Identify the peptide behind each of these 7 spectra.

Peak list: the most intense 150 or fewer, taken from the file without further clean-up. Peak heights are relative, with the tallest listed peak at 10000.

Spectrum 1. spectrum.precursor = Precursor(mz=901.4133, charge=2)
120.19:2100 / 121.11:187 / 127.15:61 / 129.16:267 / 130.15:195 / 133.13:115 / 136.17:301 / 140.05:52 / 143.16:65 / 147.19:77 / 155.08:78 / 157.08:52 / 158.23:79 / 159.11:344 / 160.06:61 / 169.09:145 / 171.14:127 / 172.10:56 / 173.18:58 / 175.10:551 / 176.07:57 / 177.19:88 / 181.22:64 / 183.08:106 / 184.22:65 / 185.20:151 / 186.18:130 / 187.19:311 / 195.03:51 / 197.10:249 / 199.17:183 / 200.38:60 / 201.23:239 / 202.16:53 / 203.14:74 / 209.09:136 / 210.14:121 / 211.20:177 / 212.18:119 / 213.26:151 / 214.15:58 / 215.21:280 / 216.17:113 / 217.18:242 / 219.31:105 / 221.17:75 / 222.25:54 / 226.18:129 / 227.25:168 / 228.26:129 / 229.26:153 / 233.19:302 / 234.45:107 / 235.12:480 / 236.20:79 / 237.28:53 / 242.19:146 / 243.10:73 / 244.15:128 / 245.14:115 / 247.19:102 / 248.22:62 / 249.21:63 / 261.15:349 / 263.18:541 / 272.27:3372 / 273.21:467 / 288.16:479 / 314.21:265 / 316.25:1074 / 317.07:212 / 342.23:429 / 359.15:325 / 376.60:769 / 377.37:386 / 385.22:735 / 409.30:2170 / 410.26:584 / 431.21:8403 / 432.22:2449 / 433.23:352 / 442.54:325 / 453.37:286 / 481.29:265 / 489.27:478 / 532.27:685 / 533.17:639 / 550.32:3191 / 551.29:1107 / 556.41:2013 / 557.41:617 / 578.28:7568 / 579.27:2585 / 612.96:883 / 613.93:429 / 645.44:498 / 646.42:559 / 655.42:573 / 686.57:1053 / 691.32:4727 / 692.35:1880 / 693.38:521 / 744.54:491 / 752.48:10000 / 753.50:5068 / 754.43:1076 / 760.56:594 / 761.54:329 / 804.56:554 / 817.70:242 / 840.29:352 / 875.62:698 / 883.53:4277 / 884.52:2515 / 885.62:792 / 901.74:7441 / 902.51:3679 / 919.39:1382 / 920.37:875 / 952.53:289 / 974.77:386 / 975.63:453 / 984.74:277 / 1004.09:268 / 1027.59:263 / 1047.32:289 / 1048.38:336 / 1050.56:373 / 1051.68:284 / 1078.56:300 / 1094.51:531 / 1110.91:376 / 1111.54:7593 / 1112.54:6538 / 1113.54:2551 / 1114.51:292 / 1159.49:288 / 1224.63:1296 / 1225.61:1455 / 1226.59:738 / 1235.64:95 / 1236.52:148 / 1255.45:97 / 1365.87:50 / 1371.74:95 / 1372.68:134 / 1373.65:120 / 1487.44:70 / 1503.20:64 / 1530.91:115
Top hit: [-17.0265]-QGFDFLC[+125.0477]MPVFHPR
Confidence: probable
Runners-up: none found
Precursor neutral mass: 1800.812 Da
Annotated peaks: immonium F = 120.19, y1 = 175.10, y2 = 272.27, a3 = 288.16, b3 = 316.25, y3 = 409.30, y3 iso1 = 410.26, b4 = 431.21, b4 iso1 = 432.22, a5 = 550.32, y4 = 556.41, y4 iso1 = 557.41, b5 = 578.28, b5 iso1 = 579.27, y9(2+) = 612.96, y5 = 655.42, y10(2+) = 686.57, b6 = 691.32, b6 iso1 = 692.35, y6 = 752.48, y6 iso1 = 753.50, y7 = 883.53, y7 iso1 = 884.52, b7 = 919.39, b7 iso1 = 920.37, b8 = 1050.56, b8 iso1 = 1051.68, y8-17 = 1094.51, y8 = 1111.54, y8 iso1 = 1112.54, y9 = 1224.63

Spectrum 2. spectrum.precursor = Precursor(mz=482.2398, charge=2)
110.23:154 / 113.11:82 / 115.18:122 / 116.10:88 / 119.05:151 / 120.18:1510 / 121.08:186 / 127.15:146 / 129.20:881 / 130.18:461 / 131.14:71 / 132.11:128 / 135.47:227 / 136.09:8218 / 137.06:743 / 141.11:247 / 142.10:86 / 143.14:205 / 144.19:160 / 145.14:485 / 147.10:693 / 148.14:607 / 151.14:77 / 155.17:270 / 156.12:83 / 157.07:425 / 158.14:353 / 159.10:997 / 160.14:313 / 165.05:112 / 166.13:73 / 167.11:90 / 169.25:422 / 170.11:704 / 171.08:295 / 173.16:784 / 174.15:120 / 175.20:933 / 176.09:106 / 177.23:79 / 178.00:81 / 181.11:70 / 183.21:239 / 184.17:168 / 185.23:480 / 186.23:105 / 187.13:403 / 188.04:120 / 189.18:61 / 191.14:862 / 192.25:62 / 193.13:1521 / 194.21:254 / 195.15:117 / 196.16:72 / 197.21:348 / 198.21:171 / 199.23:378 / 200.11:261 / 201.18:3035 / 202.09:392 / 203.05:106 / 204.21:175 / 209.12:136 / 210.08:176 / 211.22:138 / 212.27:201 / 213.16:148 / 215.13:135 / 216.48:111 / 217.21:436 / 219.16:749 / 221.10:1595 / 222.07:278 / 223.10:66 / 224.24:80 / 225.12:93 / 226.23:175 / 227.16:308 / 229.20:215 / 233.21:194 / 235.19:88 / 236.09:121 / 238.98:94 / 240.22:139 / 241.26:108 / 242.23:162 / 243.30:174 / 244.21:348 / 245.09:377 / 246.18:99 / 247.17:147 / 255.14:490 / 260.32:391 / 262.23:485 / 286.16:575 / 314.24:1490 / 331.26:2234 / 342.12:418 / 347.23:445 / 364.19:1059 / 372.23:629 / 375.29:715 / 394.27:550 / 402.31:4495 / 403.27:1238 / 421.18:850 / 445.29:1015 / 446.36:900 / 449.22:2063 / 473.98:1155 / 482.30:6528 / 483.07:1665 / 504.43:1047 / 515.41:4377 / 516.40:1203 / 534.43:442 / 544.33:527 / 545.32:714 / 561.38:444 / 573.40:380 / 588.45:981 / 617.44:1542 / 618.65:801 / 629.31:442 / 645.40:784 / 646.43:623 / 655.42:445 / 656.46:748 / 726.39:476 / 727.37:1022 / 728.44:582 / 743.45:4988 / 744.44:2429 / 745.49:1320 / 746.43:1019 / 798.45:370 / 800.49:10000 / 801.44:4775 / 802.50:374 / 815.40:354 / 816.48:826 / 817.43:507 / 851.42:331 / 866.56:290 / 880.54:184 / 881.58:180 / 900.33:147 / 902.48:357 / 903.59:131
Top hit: YGC[+125.0477]LAGVR
Confidence: probable
Runners-up: none found
Precursor neutral mass: 962.465 Da
Annotated peaks: y1 = 175.20, a2 = 193.13, b2 = 221.10, y3-17 = 314.24, y3 = 331.26, y4 = 402.31, y4 iso1 = 403.27, a3 = 421.18, b3 = 449.22, y5 = 515.41, y5 iso1 = 516.40, b4-18 = 544.33, y6-17 = 726.39, y6 = 743.45, y6 iso1 = 744.44, y7 = 800.49, y7 iso1 = 801.44

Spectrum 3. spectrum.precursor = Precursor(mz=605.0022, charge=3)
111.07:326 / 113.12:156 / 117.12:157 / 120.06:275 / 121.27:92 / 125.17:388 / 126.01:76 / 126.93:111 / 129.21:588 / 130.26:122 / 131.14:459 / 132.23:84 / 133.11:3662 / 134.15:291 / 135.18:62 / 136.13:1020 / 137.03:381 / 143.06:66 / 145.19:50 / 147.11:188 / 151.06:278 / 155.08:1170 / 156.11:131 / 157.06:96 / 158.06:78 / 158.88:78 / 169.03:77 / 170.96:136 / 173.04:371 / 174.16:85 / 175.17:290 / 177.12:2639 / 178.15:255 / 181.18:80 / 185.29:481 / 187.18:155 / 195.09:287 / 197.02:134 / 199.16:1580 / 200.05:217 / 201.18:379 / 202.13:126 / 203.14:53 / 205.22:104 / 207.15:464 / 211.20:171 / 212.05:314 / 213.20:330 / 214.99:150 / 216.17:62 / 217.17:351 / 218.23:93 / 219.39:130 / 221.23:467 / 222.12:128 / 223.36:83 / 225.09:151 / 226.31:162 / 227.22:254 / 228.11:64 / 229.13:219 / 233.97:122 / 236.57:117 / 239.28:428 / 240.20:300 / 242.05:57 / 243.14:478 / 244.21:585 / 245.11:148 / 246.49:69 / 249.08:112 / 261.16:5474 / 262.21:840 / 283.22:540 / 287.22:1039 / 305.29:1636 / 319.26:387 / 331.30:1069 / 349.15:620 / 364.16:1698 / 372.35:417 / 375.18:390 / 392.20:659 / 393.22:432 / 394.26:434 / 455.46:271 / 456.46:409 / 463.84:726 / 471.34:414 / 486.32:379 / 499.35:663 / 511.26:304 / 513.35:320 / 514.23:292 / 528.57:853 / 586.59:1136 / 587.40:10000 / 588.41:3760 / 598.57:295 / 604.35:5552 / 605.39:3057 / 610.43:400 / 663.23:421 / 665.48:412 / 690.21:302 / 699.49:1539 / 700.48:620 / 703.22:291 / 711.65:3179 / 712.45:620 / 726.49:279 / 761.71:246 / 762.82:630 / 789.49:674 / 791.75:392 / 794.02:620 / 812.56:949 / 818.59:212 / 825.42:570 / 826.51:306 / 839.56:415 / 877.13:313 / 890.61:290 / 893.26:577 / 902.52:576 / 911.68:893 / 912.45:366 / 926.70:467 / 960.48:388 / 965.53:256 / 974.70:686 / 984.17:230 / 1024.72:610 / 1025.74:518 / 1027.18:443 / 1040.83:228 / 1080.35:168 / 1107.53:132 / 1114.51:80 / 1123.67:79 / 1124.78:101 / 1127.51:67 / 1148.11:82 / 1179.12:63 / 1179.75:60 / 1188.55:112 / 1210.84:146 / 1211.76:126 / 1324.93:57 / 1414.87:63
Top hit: YC[+125.0477]PNSVLVIIDVKPK
Confidence: probable
Runners-up: none found
Precursor neutral mass: 1811.985 Da
Annotated peaks: y1-18 = 129.21, immonium Y = 136.13, y2 = 244.21, a2 = 364.16, y3 = 372.35, b2 = 392.20, y8(2+) = 456.46, y5 = 586.59, y6 = 699.49, y6 iso1 = 700.48, y13(2+) = 711.65, b6 = 789.49, y7 = 812.56, b7 = 902.52, y8 = 911.68, y9 = 1024.72

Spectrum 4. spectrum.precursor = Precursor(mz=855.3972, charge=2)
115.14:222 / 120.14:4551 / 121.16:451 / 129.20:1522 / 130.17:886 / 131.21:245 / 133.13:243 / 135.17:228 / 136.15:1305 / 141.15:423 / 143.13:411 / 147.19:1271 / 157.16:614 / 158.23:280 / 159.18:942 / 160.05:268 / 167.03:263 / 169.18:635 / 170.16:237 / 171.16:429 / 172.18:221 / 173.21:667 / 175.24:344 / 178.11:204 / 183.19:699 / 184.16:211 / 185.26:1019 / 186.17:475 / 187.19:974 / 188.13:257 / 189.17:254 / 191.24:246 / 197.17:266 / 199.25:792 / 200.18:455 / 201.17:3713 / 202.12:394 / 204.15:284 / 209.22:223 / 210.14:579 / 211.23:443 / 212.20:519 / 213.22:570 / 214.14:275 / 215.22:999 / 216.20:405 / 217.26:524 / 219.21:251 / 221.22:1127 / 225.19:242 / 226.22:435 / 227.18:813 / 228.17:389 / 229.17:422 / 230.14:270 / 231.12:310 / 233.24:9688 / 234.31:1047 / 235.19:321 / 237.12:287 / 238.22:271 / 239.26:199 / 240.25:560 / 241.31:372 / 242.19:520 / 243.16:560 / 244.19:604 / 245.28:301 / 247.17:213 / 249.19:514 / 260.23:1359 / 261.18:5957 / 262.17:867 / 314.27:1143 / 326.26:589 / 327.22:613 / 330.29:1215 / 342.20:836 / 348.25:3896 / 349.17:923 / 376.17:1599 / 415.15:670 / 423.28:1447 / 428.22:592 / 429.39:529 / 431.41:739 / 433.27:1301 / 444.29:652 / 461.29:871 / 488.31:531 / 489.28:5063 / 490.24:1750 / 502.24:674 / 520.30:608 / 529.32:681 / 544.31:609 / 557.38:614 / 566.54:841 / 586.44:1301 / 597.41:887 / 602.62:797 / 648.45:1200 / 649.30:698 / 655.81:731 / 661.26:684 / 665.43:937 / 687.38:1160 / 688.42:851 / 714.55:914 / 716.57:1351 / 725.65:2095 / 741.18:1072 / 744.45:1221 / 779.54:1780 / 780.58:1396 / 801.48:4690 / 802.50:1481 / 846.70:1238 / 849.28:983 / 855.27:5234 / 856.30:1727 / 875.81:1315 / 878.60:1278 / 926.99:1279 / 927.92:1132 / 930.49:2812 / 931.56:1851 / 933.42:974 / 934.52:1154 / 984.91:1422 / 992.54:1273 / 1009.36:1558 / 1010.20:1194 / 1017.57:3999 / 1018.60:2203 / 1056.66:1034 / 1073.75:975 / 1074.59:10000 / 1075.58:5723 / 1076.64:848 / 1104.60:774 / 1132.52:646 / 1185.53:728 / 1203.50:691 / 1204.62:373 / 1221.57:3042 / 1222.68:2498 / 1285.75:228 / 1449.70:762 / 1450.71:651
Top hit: FLC[+125.0477]FGSEGGTYYIK
Confidence: probable
Runners-up: none found
Precursor neutral mass: 1708.780 Da
Annotated peaks: y1-18 = 129.20, immonium Y = 136.15, y1 = 147.19, a2 = 233.24, y2-18 = 242.19, y2 = 260.23, b2 = 261.18, y3 = 423.28, a3 = 461.29, b3 = 489.28, b3 iso1 = 490.24, y4 = 586.44, a5 = 665.43, y5 = 687.38, y12(2+) = 725.65, y6 = 744.45, y7 = 801.48, y7 iso1 = 802.50, parent-18(2+) = 846.70, y8 = 930.49, y8 iso1 = 931.56, y9 = 1017.57, y9 iso1 = 1018.60, y10 = 1074.59, y10 iso1 = 1075.58, y11 = 1221.57, y11 iso1 = 1222.68, y12 = 1449.70

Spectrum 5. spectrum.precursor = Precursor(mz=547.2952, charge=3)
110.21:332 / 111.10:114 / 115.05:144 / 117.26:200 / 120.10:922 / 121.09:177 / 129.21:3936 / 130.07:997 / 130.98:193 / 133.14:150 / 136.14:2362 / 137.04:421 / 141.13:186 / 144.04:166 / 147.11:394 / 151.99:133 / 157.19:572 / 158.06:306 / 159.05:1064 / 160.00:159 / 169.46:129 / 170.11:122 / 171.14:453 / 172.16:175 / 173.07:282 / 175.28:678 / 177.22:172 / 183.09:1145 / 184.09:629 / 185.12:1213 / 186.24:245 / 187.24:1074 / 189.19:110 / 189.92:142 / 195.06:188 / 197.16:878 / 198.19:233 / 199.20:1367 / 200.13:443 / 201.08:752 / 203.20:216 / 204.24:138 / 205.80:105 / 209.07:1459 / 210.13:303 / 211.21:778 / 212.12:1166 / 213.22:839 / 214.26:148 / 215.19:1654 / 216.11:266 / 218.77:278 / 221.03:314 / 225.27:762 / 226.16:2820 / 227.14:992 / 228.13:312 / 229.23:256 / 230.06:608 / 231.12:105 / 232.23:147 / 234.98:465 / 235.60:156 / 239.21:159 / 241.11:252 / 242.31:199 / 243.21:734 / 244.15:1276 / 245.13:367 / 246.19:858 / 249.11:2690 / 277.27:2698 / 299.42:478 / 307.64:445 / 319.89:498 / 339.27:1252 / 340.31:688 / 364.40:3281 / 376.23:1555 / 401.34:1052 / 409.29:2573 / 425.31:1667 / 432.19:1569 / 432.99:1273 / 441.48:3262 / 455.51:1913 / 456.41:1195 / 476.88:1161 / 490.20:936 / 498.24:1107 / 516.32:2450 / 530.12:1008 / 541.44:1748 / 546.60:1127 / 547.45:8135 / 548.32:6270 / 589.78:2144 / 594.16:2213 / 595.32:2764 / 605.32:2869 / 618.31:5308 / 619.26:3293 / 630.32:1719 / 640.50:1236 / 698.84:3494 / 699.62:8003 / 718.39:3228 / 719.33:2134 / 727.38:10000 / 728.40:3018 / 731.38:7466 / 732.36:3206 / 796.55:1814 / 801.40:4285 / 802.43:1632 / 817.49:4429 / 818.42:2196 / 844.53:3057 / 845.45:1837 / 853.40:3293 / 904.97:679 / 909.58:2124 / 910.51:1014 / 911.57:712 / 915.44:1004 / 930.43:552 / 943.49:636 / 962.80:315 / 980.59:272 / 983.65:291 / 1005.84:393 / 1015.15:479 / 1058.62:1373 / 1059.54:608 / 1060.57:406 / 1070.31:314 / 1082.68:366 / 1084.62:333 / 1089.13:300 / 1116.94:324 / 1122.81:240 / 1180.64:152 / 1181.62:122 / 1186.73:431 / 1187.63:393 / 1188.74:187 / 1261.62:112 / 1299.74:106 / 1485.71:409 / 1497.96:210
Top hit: DKPLKDVIIADC[+125.0477]GK
Confidence: probable
Runners-up: none found
Precursor neutral mass: 1638.864 Da
Annotated peaks: y1-18 = 129.21, y1 = 147.11, b3(2+) = 171.14, y2-17 = 187.24, b2-18 = 226.16, b2 = 244.15, y3 = 432.19, b8(2+) = 455.51, y9(2+) = 530.12, parent-18(3+) = 541.44, y10(2+) = 594.16, b11(2+) = 605.32, y5 = 618.31, y12(2+) = 698.84, y6 = 731.38, y6 iso1 = 732.36, b7 = 796.55, y7 = 844.53, y7 iso1 = 845.45, b8 = 909.58, b8 iso1 = 910.51, y8 = 943.49, y9 = 1058.62, y9 iso1 = 1059.54, y10 = 1186.73, y10 iso1 = 1187.63, y11 = 1299.74

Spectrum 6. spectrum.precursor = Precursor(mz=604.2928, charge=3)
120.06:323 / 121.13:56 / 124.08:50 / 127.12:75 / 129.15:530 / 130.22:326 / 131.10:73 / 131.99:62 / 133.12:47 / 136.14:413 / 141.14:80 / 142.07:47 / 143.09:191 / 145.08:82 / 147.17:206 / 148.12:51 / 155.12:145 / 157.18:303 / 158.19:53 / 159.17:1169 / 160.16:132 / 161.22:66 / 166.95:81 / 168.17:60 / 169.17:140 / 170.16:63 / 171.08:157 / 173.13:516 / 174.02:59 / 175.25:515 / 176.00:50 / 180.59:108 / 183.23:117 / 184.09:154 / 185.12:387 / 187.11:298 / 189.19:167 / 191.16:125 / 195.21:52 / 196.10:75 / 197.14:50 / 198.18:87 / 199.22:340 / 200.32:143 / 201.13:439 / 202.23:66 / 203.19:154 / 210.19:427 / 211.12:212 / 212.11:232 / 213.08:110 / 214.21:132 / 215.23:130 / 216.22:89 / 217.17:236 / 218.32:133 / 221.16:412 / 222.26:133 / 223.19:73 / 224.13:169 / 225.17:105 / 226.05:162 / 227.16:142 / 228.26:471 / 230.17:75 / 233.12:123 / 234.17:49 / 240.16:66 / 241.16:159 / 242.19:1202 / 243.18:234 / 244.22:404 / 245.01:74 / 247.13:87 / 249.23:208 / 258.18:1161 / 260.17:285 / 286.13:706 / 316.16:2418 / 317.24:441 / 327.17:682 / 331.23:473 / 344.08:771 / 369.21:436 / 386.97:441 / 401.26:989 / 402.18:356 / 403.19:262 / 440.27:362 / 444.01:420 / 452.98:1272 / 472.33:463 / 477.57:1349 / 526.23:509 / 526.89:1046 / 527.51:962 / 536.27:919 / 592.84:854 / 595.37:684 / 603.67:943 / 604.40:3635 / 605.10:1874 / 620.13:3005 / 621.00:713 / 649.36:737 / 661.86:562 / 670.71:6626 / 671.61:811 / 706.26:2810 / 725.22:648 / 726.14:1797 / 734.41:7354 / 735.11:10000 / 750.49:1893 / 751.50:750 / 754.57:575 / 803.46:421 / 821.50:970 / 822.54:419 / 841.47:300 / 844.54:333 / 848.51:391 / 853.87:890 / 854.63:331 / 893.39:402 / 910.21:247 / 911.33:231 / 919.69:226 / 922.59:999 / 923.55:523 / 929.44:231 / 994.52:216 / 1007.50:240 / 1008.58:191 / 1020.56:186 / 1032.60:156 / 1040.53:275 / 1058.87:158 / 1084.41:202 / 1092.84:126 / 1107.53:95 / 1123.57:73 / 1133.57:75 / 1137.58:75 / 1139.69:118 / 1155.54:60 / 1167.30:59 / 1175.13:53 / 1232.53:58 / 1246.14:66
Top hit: DC[+125.0477]GATWVVLGHSERR
Confidence: probable
Runners-up: none found
Precursor neutral mass: 1809.857 Da
Annotated peaks: immonium W = 159.17, y1 = 175.25, a2 = 316.16, y2 = 331.23, b2 = 344.08, b3 = 401.26, b3 iso1 = 402.18, b4 = 472.33, y8(2+) = 477.57, y9(2+) or b9-18(2+) = 526.89, y10(2+) = 620.13, y11(2+) = 670.71, y12(2+) = 706.26, y13(2+) = 734.41, y14(2+) = 848.51

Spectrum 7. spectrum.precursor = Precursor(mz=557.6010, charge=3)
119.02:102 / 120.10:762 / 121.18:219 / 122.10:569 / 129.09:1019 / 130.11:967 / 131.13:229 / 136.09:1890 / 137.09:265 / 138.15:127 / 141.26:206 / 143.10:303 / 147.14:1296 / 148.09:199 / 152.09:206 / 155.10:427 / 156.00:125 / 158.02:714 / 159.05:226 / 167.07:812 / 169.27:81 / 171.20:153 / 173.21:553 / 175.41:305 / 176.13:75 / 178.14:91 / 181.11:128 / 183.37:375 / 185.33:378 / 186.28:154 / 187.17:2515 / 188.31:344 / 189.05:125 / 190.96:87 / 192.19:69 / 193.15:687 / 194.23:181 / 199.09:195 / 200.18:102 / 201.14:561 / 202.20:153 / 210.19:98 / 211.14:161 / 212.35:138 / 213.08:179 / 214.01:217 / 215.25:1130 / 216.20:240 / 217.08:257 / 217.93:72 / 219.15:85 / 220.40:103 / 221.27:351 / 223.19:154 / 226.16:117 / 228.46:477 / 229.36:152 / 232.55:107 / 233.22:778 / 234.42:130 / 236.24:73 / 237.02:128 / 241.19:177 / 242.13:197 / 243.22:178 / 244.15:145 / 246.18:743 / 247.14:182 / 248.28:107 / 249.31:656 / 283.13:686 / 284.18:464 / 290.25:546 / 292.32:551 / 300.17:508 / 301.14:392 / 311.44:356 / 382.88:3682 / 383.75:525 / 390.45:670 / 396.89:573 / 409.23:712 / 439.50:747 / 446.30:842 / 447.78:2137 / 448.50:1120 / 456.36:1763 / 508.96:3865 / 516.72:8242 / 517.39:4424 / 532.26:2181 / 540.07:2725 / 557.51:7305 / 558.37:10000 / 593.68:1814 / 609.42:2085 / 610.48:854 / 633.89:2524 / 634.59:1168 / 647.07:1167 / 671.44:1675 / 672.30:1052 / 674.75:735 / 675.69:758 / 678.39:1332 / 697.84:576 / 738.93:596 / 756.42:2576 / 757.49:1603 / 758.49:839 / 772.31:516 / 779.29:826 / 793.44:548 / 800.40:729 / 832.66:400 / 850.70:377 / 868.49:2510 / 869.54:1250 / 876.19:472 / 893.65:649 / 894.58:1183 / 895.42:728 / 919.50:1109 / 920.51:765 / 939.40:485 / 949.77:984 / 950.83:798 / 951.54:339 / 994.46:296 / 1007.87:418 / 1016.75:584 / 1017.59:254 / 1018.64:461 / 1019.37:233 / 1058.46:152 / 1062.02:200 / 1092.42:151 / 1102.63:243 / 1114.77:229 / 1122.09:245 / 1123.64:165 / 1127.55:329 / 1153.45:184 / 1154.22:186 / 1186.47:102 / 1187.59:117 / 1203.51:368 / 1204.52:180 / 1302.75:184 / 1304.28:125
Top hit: QMNSMNSVGTFLDVK
Confidence: probable
Runners-up: none found
Mods: none
Elemental formula: C70H115N19O24S2
Share of listed intensity explained: 16%
Backbone bonds with an ion: 5 of 14
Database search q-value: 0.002
Precursor neutral mass: 1669.781 Da
Order taken from the database: Q1-M5, N6-S7, G9-D13
Annotated peaks: immonium F = 120.10, y1-18 = 129.09, y1 = 147.14, b2-18 = 242.13, y2 = 246.18, y7(2+) = 390.45, y4-18 = 456.36, b10-18(2+) = 516.72, y10(2+) = 540.07, b12-18(2+) = 647.07, y7 = 779.29, b7 = 793.44

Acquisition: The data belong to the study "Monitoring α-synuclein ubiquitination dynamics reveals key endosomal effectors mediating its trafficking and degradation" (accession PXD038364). Source organism: Homo sapiens. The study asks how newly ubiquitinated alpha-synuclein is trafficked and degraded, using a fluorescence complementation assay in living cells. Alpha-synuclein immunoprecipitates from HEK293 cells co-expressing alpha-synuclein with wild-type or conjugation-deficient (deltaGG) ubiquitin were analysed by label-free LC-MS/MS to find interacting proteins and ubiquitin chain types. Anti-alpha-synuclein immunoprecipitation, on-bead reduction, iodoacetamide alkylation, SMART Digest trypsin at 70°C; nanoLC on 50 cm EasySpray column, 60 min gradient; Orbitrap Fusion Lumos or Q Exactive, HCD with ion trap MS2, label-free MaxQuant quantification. Digest: trypsin. MS2 resolution: low (0.5 m/z tolerance).